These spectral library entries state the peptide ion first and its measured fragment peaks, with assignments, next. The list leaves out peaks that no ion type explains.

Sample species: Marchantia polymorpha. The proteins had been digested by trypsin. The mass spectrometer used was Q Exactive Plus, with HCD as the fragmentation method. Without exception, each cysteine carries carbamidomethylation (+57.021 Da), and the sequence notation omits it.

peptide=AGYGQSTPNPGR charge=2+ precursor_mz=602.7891
mz:101.071 ab:0.09 = a2
mz:129.066 ab:0.06 = b2
mz:136.076 ab:1.00 = immonium Y
mz:175.119 ab:0.19 = y1
mz:186.087 ab:0.11 = GQ internal
mz:193.097 ab:0.12 = GY-CO internal
mz:212.102 ab:0.04 = PN internal
mz:221.092 ab:0.12 = GY internal
mz:292.130 ab:0.10 = b3
mz:312.166 ab:0.07 = y3-NH3
mz:321.154 ab:0.05 = a4
mz:329.193 ab:0.25 = y3
mz:349.148 ab:0.18 = b4
mz:366.179 ab:0.06 = PNPG internal
mz:419.709 ab:0.07 = y8-H2O++
mz:448.709 ab:0.05 = y9-NH3++
mz:540.287 ab:0.81 = y5
mz:593.780 ab:0.16 = precursor-H2O++
mz:641.335 ab:0.30 = y6
mz:728.366 ab:0.84 = y7
mz:839.391 ab:0.05 = y8-NH3
mz:856.427 ab:0.21 = y8
mz:896.417 ab:0.09 = y9-NH3
mz:913.449 ab:0.44 = y9
Chance of being right: 0.99

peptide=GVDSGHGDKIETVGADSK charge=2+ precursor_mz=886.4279
mz:129.102 ab:0.22 = a2
mz:147.112 ab:0.14 = y1
mz:234.145 ab:0.73 = y2
mz:349.172 ab:0.20 = y3
mz:477.228 ab:0.62 = y5
mz:553.235 ab:0.24 = b6
mz:677.344 ab:0.19 = y7
mz:678.841 ab:0.45 = y13++
mz:741.862 ab:0.17 = y15-H2O++
mz:750.869 ab:0.60 = y15++
mz:769.857 ab:0.45 = b16++
mz:806.385 ab:0.14 = y8
mz:808.382 ab:0.33 = y16++
mz:877.416 ab:1.00 = precursor-H2O++
mz:1095.507 ab:0.19 = b11
mz:1196.546 ab:0.13 = b12
mz:1219.613 ab:0.37 = y12
mz:1295.611 ab:0.33 = b13
mz:1423.668 ab:0.13 = b15
Chance of being right: 0.99

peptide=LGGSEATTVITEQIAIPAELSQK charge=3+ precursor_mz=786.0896
mz:101.071 ab:0.07 = immonium Q
mz:102.055 ab:0.08 = immonium E
mz:129.102 ab:0.04 = y1-H2O
mz:231.097 ab:0.08 = TE internal
mz:240.097 ab:0.05 = EQ-H2O internal
mz:258.107 ab:0.06 = EQ internal
mz:298.139 ab:0.06 = PAE internal
mz:359.156 ab:0.12 = TEQ internal
mz:362.203 ab:0.09 = y3
mz:386.712 ab:0.19 = y7++
mz:411.224 ab:0.04 = IPAE internal
mz:475.286 ab:0.05 = y4
mz:604.327 ab:0.05 = y5
mz:616.288 ab:0.05 = b7
mz:675.368 ab:0.05 = y6
mz:754.409 ab:0.05 = y7-H2O
mz:772.418 ab:1.00 = y7
mz:798.397 ab:0.11 = b9-H2O
mz:816.408 ab:0.12 = b9
mz:885.503 ab:0.19 = y8
mz:911.487 ab:0.06 = b10-H2O
mz:929.491 ab:0.12 = b10
mz:956.538 ab:0.35 = y9
mz:1012.535 ab:0.06 = b11-H2O
mz:1069.627 ab:0.09 = y10
mz:1269.631 ab:0.04 = b13-H2O
mz:1287.637 ab:0.14 = b13
Chance of being right: 0.99

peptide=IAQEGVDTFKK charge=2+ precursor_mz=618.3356
mz:101.071 ab:0.62 = immonium Q
mz:120.080 ab:0.13 = immonium F
mz:129.102 ab:0.70 = y1-H2O
mz:130.086 ab:0.26 = y1-NH3
mz:147.112 ab:0.53 = y1
mz:157.133 ab:0.63 = a2
mz:185.128 ab:0.63 = b2
mz:200.102 ab:0.31 = AQ internal
mz:258.107 ab:0.17 = QE internal
mz:275.207 ab:0.17 = y2
mz:276.170 ab:0.09 = FK internal
mz:313.186 ab:0.34 = b3
mz:329.144 ab:0.11 = AQE internal
mz:422.275 ab:0.11 = y3
mz:517.268 ab:0.77 = y9-H2O++
mz:517.761 ab:1.00 = y9-NH3++
mz:523.322 ab:0.37 = y4
mz:526.274 ab:0.36 = y9++
mz:561.792 ab:0.76 = y10++
mz:609.817 ab:0.10 = precursor-NH3++
mz:638.347 ab:0.31 = y5
mz:737.413 ab:0.11 = y6
mz:794.439 ab:0.97 = y7
mz:905.468 ab:0.20 = y8-H2O
mz:923.479 ab:0.92 = y8
mz:1033.519 ab:0.10 = y9-H2O
mz:1034.513 ab:0.45 = y9-NH3
mz:1051.539 ab:0.38 = y9
mz:1122.575 ab:0.46 = y10
Chance of being right: 0.99